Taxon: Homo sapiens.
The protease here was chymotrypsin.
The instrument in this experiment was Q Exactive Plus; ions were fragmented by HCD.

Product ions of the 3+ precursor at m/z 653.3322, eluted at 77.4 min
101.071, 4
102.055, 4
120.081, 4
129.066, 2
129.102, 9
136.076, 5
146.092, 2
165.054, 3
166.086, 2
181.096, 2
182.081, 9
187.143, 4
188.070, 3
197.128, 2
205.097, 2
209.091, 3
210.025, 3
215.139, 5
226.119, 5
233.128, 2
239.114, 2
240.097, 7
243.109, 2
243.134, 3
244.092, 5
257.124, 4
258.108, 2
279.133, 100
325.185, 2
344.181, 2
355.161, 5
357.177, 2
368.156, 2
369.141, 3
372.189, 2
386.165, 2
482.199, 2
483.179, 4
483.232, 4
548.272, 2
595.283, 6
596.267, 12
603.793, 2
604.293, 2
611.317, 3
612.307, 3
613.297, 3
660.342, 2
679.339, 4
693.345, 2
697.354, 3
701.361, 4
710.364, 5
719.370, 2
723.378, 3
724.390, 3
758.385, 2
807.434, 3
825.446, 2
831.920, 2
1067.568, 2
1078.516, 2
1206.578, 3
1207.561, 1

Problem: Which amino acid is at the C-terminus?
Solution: Tyrosine (Y)

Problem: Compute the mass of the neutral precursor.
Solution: 1956.975 Da, from (m/z − 1.00728) × 3.

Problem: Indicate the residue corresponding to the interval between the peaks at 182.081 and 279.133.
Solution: The interval measures 97.052 and matches proline (P), residue mass 97.053.

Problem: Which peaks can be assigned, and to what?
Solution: y1 +Y (182.081), y2 +P (279.133), b2 +QQ (257.124), b3 +E (386.165), b5 +NL (613.297), b9^2+ (548.272), b10^2+ +Q (612.307), b12^2+ +LT (719.370), y5-H2O (604.293), b2-H2O (239.114), b2-NH3 (240.097), b3-H2O (368.156), b3-NH3 (369.141), b4-H2O (482.199), b4-NH3 (483.179), b5-H2O (595.283), b5-NH3 (596.267), b6-H2O (723.378), b9-NH3 (1078.516), b10-NH3 (1206.578), b10-NH3^2+ (603.793), b12-H2O^2+ (710.364), b14-NH3^2+ (831.920), a1 (101.071), int LT-CO (187.143), int LT-H2O (197.128), int LT (215.139), int PQ (226.119), int LE (243.134), int EN (244.092), int QE (258.108), int TLE (344.181), int PQE (355.161), int ENL (357.177), int PQEQLT (697.354), E immonium (102.055), Y immonium (136.076)

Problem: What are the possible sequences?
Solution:
1. QQENLKPQEQLTLEPY	very high

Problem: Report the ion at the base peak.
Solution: The peak at m/z 279.133 is the ion y2, which here means the last 2 residues (PY), charge 1+.

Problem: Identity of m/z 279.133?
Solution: At m/z 279.133: y2, corresponding to the last 2 residues (PY), charge 1+.

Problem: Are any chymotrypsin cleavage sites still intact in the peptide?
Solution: The peptide has 3, after L5, L11 and L13.